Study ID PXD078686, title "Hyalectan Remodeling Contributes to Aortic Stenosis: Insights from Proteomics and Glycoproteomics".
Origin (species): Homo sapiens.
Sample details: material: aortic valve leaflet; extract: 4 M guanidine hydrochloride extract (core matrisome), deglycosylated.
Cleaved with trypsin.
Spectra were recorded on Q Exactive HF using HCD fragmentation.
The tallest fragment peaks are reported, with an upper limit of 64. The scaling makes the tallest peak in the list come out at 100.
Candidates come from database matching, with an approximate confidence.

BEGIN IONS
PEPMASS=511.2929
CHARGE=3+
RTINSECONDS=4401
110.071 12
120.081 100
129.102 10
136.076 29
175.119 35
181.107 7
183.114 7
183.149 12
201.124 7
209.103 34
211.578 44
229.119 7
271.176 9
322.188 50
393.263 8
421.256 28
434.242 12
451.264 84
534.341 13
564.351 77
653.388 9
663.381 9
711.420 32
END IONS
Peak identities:
175.119 y1
451.264 y3
564.351 y4
711.420 y5
209.103 b2
322.188 b3
421.256 b4
534.341 b5
663.381 b6
271.176 y2-NH3
434.242 y3-NH3
653.388 y11-H2O++
181.107 a2
393.263 a4
110.071 immonium H
120.081 immonium F
136.076 immonium Y
Possible identities:
1. AHLVIEGTFIYLR	99%
Modified residues: none; Chemical formula: C73H114N18O18; Calculated mass: 1530.8558 Da; Precursor mass error: +0.7 ppm; Share of listed intensity explained: 86%; Backbone bonds with an ion: 9 of 12; From protein: Collagen alpha-1(XV) chain (COL15A1, P39059); Taxon: Homo sapiens; Order not fixed by the main ion series: A1-H2, G7-T8, Y11-L12